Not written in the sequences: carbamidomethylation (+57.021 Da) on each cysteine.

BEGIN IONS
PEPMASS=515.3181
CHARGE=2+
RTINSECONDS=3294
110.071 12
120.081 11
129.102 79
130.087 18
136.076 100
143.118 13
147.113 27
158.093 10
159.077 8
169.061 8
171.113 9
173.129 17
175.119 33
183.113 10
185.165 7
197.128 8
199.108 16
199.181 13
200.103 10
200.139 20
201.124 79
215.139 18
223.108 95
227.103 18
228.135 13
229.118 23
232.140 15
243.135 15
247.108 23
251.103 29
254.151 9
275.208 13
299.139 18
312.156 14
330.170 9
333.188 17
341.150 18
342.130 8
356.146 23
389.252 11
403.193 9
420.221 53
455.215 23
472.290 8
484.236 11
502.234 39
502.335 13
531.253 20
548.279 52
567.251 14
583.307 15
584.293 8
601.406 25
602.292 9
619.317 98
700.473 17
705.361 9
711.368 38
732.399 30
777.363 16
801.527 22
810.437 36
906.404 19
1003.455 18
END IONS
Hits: {"DLTVVINKK": "near certain"}
Modifications: none
Elemental formula: C46H84N12O14
Precursor mass error: -1.3 ppm
Intensity explained: 23%
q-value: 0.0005
Assigned peaks:
* 147.113 = y1
* 275.208 = y2
* 389.252 = y3
* 502.335 = y4
* 601.406 = y5
* 700.473 = y6
* 801.527 = y7
* 229.118 = b2
* 330.170 = b3
* 129.102 = y1-H2O
* 130.087 = y1-NH3
* 312.156 = b3-H2O
* 201.124 = a2

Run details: Material from Bombyx mori was analysed. Conditions of this sample: material: whole animal; time: egg, freshly laid (white); stage: egg. Proteolytic enzyme: trypsin. Mass spectrometer: Orbitrap Exploris 480. Fragmentation method: HCD.